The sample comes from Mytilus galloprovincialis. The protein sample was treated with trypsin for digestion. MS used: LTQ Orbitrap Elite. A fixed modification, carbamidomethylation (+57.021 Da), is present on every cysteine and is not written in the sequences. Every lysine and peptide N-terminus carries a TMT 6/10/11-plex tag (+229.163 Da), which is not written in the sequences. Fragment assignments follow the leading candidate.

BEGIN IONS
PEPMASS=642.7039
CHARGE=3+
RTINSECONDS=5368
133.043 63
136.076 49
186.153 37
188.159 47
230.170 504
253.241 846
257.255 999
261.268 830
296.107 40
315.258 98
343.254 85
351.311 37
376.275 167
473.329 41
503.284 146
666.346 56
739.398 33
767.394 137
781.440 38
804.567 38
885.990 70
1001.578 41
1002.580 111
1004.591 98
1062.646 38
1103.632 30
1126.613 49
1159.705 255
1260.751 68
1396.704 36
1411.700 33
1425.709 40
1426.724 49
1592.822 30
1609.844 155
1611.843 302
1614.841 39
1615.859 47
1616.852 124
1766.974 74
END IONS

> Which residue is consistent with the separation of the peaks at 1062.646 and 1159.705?
The separation is 97.059, consistent with proline (P) at residue mass 97.053.

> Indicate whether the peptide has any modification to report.
None to report.

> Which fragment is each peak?
376.275 is y1; 804.567 is y3; 1062.646 is y5; 1159.705 is y6; 1260.751 is y7; 343.254 is b1; 503.284 is b2; 666.346 is b3; 767.394 is b4; 315.258 is a1; 739.398 is a4; 133.043 is imm. C(cam); 136.076 is imm. Y; 230.170 is tag ion

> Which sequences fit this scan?
ICYTPEEAKK - 0.99

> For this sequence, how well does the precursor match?
The calculated m/z equals 642.7040; accordingly, the error equals -0.1 ppm.